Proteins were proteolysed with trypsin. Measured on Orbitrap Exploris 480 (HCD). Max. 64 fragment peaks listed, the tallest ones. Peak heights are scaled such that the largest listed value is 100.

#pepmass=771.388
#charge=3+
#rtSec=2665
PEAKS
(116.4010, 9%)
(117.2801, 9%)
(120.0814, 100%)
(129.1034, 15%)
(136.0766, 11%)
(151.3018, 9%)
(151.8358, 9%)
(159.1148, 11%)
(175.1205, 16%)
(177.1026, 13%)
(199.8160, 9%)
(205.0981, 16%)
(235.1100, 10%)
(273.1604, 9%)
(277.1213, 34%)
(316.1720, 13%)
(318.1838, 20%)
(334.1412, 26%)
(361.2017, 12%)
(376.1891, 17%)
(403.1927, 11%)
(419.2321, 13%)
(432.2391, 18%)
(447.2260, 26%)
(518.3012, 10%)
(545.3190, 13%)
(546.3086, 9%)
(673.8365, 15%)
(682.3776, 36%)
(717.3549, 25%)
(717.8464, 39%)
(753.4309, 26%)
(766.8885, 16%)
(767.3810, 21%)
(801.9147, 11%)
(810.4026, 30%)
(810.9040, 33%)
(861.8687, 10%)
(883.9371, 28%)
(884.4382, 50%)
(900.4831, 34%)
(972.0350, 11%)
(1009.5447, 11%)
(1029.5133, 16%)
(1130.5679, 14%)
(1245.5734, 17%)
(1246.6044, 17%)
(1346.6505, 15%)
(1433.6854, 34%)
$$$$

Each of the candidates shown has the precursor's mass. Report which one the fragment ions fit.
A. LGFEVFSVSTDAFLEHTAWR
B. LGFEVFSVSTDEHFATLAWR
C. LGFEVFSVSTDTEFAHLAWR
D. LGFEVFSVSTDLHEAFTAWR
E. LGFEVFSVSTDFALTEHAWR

Final answer: C, LGFEVFSVSTDTEFAHLAWR. b and y ions matched to peaks: 13 for A, 15 for B, 18 for C, 13 for D and 13 for E.

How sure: 0.99
Matched peaks: 175.1205 -> y1 | 361.2017 -> y2 | 432.2391 -> y3 | 545.3190 -> y4 | 273.1604 -> y4++ | 682.3776 -> y5 | 753.4309 -> y6 | 900.4831 -> y7 | 1029.5133 -> y8 | 1130.5679 -> y9 | 1346.6505 -> y11 | 673.8365 -> y11++ | 1433.6854 -> y12 | 717.3549 -> y12++ | 766.8885 -> y13++ | 810.4026 -> y14++ | 883.9371 -> y15++ | 318.1838 -> b3 | 447.2260 -> b4 | 884.4382 -> b16++ | 419.2321 -> a4 | 177.1026 -> internal-GF-CO | 205.0981 -> internal-GF | 235.1100 -> internal-FS | 277.1213 -> internal-FE | 334.1412 -> internal-GFE | 376.1891 -> internal-FEV | 120.0814 -> immonium F | 810.9040 -> y14++ isotope